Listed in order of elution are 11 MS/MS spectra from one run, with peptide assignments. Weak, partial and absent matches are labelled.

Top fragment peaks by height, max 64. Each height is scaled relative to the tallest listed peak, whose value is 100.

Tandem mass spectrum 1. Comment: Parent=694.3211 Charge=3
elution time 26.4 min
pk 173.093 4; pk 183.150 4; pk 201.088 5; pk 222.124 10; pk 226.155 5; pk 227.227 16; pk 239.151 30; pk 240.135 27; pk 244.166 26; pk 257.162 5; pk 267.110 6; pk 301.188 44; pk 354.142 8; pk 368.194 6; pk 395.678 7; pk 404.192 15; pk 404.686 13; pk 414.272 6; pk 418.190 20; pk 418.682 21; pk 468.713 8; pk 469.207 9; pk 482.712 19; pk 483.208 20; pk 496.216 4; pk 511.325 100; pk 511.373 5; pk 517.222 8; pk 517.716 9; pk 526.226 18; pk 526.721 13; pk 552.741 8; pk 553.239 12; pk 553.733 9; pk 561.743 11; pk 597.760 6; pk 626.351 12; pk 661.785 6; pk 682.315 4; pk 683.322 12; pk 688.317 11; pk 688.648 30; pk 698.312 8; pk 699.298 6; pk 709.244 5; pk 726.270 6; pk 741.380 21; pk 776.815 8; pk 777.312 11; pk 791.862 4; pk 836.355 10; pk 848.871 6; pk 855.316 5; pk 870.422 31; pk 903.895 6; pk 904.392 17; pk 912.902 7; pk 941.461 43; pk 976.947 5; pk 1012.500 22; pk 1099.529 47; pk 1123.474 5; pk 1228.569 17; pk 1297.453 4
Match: QKQDSEHESAAEDDPLGPK (near certain, 99%)
Fragment matches:
y2: 244.166
y3: 301.188
y4: 414.272
y5: 511.325
y6: 626.351
y7: 741.380
y8: 870.422
y9: 941.461
y10: 1012.500
y11: 1099.529
y12: 1228.569
y13^2: 683.322
y16^2: 848.871
y17^2: 912.902
y18^2: 976.947
b2: 257.162
y2-18: 226.155
y17-18^2: 903.895
y17-17^2: 904.392
b2-18: 239.151
b2-17: 240.135
b3-17: 368.194
b6-18: 698.312
b6-17: 699.298
b7-17: 836.355
b7-18^2: 418.190
b7-17^2: 418.682
b8-18^2: 482.712
b8-17^2: 483.208
b9-18^2: 526.226
b9-17^2: 526.721
b10-17: 1123.474
b10-18^2: 561.743
b11-17^2: 597.760
b12-18^2: 661.785
b14-18^2: 776.815
b14-17^2: 777.312
p-18^3: 688.317
p-17^3: 688.648
int(AE-28): 173.093
int(AE): 201.088
int(EH): 267.110
int(SEH): 354.142

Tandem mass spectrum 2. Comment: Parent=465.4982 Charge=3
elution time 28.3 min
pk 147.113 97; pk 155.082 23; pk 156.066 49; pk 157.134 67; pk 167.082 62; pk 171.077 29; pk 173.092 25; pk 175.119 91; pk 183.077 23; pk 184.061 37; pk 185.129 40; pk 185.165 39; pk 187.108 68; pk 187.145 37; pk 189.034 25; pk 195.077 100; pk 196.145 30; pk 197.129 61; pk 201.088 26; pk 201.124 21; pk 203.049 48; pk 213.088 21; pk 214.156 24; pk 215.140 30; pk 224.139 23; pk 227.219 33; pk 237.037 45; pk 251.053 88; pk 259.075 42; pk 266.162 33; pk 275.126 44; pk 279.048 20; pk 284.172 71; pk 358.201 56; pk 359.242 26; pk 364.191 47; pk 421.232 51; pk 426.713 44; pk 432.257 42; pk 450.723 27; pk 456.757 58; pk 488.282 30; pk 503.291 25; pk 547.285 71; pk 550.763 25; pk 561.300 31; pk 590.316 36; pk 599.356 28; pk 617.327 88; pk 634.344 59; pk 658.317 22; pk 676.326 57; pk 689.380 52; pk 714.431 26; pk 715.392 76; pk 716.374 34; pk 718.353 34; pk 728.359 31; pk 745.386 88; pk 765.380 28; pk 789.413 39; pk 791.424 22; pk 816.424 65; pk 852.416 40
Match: C[+45.9877]EDC[+45.9877]SMNVHHK (very likely, 85%)
Fragment matches:
y1: 147.113
y2: 284.172
y3: 421.232
y5: 634.344
y6: 765.380
y7: 852.416
y7^2: 426.713
b2: 279.048
y2-18: 266.162
a2: 251.053

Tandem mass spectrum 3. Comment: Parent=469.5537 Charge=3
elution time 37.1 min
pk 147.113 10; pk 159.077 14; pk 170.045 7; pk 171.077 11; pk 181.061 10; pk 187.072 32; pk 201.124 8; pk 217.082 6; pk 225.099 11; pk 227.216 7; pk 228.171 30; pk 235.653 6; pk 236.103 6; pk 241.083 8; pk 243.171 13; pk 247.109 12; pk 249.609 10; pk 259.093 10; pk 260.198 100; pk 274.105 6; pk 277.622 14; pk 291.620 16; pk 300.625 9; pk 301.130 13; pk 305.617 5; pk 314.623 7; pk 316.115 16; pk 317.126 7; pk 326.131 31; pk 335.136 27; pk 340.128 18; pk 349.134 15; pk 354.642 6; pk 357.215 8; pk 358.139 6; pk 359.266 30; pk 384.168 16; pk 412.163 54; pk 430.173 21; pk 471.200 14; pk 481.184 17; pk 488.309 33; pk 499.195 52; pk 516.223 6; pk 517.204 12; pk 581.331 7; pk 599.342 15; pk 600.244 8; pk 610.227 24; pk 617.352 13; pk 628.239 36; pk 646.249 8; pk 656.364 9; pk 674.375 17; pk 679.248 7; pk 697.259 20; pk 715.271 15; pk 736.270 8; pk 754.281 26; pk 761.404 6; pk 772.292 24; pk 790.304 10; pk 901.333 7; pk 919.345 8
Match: EYHSESGEEVKL (near certain, 99%)
Fragment matches:
y2: 260.198
y3: 359.266
y4: 488.309
y5: 617.352
y6: 674.375
y7: 761.404
b3: 430.173
b4: 517.204
b5: 646.249
b7: 790.304
b8: 919.345
y2-17: 243.171
y4-18^2: 235.653
y5-18: 599.342
y6-18: 656.364
b3-18: 412.163
b4-18: 499.195
b5-18: 628.239
b5-18^2: 314.623
b6-18: 715.271
b6-18^2: 358.139
b7-18: 772.292
b8-18: 901.333
int(GE-28): 159.077
int(GE): 187.072
int(SE): 217.082
int(HS): 225.099
int(VK): 228.171
int(EE-18): 241.083
int(EE): 259.093
int(ESG): 274.105
int(YH): 301.130
int(GEE): 316.115
int(EVK): 357.215

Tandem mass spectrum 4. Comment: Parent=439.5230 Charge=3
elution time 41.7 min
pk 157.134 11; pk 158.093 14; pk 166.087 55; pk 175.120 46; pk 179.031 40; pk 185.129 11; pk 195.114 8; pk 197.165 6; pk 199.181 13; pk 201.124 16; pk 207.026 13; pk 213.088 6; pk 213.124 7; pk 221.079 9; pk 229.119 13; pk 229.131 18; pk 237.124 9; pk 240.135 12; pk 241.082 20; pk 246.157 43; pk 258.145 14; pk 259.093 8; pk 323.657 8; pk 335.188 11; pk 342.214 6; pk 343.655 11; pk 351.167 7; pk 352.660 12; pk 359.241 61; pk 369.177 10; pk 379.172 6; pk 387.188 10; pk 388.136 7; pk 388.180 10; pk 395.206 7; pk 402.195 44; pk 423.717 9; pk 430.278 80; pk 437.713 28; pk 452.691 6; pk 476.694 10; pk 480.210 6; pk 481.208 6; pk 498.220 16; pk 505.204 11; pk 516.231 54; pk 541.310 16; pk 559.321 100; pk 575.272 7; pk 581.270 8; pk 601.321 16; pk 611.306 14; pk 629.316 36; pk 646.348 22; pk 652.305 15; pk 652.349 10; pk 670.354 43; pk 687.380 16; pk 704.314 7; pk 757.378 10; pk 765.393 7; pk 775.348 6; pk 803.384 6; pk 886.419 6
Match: GC[+45.9877]VEVHSHNAAF (toss-up, 55%)
Fragment matches:
y1: 166.087
y2: 237.124
b2: 207.026
b9^2: 505.204
a2: 179.031

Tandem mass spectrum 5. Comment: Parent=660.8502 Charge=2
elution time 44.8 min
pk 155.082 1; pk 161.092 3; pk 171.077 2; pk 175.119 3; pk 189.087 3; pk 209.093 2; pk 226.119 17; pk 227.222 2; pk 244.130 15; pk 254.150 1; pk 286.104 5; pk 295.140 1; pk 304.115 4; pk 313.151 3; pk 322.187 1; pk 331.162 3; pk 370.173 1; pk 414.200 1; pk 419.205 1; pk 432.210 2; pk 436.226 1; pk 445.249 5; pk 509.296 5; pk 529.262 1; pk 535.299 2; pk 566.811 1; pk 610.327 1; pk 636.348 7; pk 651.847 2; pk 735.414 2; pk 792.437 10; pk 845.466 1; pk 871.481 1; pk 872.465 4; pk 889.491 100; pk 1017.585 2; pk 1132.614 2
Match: TSDKPGVTVNFR (near certain, 99%)
Fragment matches:
y1: 175.119
y2: 322.187
y3: 436.226
y4: 535.299
y5: 636.348
y6: 735.414
y7: 792.437
y8: 889.491
y8^2: 445.249
y9: 1017.585
y9^2: 509.296
y10: 1132.614
y10^2: 566.811
y11^2: 610.327
b2: 189.087
b3: 304.115
b4: 432.210
b5: 529.262
y3-17: 419.205
y8-18: 871.481
y8-17: 872.465
b2-18: 171.077
b3-18: 286.104
b4-18: 414.200
a2: 161.092
p-18^2: 651.847
int(PG): 155.082
int(DK): 244.130
int(PGV): 254.150
int(SDK-18): 313.151
int(SDK): 331.162

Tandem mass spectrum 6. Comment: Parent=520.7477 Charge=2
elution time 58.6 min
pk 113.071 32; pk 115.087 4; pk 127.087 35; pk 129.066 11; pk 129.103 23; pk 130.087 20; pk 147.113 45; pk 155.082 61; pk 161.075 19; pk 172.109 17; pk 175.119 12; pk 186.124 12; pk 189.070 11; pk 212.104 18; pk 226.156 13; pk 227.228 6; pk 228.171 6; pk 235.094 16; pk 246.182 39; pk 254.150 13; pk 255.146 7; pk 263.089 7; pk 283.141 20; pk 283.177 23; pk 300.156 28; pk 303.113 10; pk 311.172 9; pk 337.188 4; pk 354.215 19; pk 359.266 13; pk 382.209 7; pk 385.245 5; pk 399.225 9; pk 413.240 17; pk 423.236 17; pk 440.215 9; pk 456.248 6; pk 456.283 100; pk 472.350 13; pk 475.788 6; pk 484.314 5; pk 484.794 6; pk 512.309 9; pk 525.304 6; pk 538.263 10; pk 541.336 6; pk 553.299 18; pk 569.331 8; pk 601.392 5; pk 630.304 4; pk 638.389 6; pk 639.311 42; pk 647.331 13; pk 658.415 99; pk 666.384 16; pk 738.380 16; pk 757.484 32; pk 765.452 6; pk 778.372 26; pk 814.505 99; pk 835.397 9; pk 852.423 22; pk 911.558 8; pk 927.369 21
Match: GMNVTDFTR (very likely, 90%)
Fragment matches:
y1: 175.119
y3: 423.236
y4: 538.263
y5: 639.311
y6: 738.380
y7: 852.423
b2: 189.070
b3: 303.113
y7-17: 835.397
a2: 161.075

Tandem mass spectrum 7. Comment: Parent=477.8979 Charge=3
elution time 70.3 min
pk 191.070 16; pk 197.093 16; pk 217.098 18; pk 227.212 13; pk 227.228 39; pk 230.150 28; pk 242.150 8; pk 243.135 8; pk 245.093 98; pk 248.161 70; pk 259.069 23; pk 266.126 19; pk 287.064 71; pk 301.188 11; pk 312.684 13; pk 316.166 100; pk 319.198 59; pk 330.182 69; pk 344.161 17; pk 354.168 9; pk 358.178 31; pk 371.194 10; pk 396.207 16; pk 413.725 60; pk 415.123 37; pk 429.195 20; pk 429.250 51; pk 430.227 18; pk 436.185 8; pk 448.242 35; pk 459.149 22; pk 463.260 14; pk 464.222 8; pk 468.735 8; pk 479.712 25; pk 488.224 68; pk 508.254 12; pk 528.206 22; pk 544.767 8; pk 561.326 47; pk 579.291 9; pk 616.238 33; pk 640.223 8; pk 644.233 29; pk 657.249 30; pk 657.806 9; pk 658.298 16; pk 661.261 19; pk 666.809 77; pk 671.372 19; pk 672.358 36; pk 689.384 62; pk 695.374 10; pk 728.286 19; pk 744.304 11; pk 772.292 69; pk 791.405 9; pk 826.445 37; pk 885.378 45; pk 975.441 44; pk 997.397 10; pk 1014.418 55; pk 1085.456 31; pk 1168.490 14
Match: VN[-17.0265]FLC[+45.9877]HQLEATK (toss-up, 40%)
Fragment matches:
y2: 248.161
y3: 319.198
y4: 448.242
y5: 561.326
y6: 689.384
y7: 826.445
y7^2: 413.725
y8: 975.441
y8^2: 488.224
y9^2: 544.767
y11^2: 666.809
b2: 197.093
b3: 344.161
b7^2: 436.185
y2-18: 230.150
y3-18: 301.188
y4-18: 430.227
y6-18: 671.372
y6-17: 672.358
y8-17^2: 479.712
y11-18^2: 657.806
y11-17^2: 658.298
a3: 316.166
int(N[-17.0265]F-28): 217.098
int(QL): 242.150
int(LE): 243.135
int(N[-17.0265]F): 245.093
int(C[+45.9877]H-28): 259.069
int(HQ): 266.126
int(C[+45.9877]H): 287.064
int(N[-17.0265]FL): 358.178
int(QLE): 371.194
int(C[+45.9877]HQ): 415.123
int(HQLE): 508.254
int(LC[+45.9877]HQ): 528.206

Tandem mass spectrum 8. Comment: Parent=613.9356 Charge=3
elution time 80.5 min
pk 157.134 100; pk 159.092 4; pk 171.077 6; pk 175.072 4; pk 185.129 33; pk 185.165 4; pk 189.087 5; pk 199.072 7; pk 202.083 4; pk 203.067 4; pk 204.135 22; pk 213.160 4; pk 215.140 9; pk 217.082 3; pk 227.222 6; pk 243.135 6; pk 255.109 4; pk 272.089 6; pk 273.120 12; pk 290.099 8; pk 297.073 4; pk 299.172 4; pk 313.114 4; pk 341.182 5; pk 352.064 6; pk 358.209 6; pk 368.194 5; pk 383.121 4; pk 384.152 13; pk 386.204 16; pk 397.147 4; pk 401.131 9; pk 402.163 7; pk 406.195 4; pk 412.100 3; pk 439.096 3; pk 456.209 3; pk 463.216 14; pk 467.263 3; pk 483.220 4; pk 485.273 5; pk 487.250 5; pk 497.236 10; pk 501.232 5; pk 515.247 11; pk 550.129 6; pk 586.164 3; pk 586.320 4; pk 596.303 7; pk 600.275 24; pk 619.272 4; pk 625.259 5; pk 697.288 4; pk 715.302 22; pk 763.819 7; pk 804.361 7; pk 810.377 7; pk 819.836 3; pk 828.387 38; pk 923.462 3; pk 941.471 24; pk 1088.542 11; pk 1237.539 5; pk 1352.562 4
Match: ALESSDC[+45.9877]FILDHGSDGK (very likely, 90%)
Fragment matches:
y2: 204.135
y4: 406.195
y5: 463.216
y6: 600.275
y7: 715.302
y8: 828.387
y9: 941.471
y10: 1088.542
y11: 1237.539
y11^2: 619.272
y12: 1352.562
y14^2: 763.819
b2: 185.129
y7-18: 697.288
y8-18: 810.377
y9-18: 923.462
a2: 157.134
int(SS): 175.072
int(ES-28): 189.087
int(ES-18): 199.072
int(SD): 203.067
int(LE-28): 215.140
int(ES): 217.082
int(LE): 243.135
int(SSD-18): 272.089
int(SSD): 290.099
int(C[+45.9877]F): 297.073
int(SDC[+45.9877]): 352.064
int(DHGS): 397.147
int(DC[+45.9877]F): 412.100
int(SSDC[+45.9877]): 439.096

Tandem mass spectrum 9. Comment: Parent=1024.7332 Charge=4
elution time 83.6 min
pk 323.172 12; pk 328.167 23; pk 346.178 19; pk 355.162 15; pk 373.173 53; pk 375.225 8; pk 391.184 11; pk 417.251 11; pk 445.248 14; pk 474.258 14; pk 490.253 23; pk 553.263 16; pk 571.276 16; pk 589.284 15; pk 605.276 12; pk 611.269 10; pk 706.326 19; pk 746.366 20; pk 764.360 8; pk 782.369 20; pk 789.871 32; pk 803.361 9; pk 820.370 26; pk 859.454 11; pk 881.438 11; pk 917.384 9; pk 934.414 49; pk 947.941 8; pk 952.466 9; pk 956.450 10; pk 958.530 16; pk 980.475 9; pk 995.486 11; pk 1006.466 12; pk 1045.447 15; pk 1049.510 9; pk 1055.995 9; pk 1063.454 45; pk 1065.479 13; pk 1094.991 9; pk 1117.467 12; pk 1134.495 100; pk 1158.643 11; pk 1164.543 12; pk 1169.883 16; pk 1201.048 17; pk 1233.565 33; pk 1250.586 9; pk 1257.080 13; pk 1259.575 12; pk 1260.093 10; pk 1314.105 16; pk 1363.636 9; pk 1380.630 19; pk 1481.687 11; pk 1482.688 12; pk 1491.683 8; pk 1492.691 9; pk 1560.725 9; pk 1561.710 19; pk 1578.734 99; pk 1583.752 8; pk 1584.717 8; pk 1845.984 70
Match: TTSTPTPPQTAGTEVGGPVQTNGESVPTFTAEINTDDEVK and a sodium ion in place of a proton (+21.982 Da), position not fixed by the fragments (toss-up, 40%)
Fragment matches:
y3: 375.225
y4: 490.253
y5: 605.276
y6: 706.326
y7: 820.370
y13: 1482.688
y20^2: 1094.991
y23^2: 1257.080
y25^2: 1314.105
y26^2: 1363.636
b4: 391.184
b6: 589.284
b17: 1583.752
y14-18: 1561.710
y31-17^2: 1584.717
b4-18: 373.173
b6-18: 571.276
int(PPQ): 323.172
int(PTF-18): 328.167
int(PTF): 346.178

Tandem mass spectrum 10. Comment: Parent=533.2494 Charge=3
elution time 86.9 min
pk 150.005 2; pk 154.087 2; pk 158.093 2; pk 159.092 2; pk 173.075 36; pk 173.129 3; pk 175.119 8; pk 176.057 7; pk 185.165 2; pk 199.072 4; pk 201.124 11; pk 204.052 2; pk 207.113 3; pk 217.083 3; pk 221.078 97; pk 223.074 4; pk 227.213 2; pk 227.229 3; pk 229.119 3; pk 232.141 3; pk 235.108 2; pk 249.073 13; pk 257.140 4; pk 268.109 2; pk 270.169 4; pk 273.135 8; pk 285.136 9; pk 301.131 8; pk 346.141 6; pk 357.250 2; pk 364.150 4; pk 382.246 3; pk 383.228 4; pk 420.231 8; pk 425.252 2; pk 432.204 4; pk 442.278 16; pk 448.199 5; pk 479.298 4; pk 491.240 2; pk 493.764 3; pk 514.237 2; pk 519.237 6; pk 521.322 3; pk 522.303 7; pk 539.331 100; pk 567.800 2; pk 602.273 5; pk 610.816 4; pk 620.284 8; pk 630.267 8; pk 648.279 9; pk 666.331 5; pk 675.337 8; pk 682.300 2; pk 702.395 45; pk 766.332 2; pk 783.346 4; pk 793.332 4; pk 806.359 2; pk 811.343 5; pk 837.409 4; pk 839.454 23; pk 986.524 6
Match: C[+45.9877]VESFFHYPPLGR (very likely, 90%)
Fragment matches:
y1: 175.119
y2: 232.141
y4: 442.278
y5: 539.331
y5^2: 270.169
y6: 702.395
y7: 839.454
y7^2: 420.231
y8: 986.524
y8^2: 493.764
y10^2: 610.816
y11^2: 675.337
b2: 249.073
y1-17: 158.093
y4-17: 425.252
y5-17: 522.303
y11-18^2: 666.331
a2: 221.078
int(ES-18): 199.072
int(VE-28): 201.124
int(SF-28): 207.113
int(ES): 217.083
int(VE): 229.119
int(SF): 235.108
int(FH-28): 257.140
int(HY-28): 273.135
int(FH): 285.136
int(HY): 301.131
int(ESF-18): 346.141
int(ESF): 364.150
int(FFH): 432.204
int(FHY): 448.199
int(SFFH): 519.237

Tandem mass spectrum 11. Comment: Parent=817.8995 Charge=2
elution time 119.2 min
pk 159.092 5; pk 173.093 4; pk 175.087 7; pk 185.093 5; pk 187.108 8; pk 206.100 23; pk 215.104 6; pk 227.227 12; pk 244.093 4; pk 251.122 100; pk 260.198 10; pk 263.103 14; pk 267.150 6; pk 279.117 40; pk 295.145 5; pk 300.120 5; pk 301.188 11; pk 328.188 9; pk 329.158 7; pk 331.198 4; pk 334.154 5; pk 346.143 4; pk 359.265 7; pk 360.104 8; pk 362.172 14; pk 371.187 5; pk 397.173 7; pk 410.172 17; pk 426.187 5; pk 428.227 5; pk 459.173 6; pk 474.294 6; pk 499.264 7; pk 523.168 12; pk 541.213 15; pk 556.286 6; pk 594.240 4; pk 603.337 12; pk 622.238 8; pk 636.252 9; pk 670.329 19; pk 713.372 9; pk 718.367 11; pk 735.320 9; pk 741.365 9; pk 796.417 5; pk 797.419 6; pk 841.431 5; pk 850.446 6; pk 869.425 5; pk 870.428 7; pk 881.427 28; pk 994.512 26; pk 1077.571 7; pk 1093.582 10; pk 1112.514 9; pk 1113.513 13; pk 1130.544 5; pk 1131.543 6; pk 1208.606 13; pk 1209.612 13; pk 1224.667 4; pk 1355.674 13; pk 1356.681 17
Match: MFFDVLYDEDVIK as its M+1 isotope (near certain, 99%)
Fragment matches:
y2: 260.198
y3: 359.265
y4: 474.294
y5: 603.337
y6: 718.367
y7: 881.427
y8: 994.512
y9: 1093.582
y10: 1208.606
y11: 1355.674
b2: 279.117
b3: 426.187
b4: 541.213
a2: 251.122
int(DV-28): 187.108
int(DV): 215.104
int(FD): 263.103
int(FF-28): 267.150
int(FF): 295.145
int(DVL): 328.188
int(DED): 360.104
int(FDV): 362.172
int(FFD): 410.172
int(DEDV): 459.173
int(YDED): 523.168
y10 iso1: 1209.612
y11 iso1: 1356.681

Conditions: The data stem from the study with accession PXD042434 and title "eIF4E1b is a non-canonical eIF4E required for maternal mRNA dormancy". Source species: Danio rerio. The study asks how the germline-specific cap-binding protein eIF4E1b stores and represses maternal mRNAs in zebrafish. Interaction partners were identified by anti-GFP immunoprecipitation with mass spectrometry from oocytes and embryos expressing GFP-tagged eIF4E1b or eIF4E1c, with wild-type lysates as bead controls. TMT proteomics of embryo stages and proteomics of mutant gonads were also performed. Digestion protease: trypsin. Precursor fragmentation: HCD.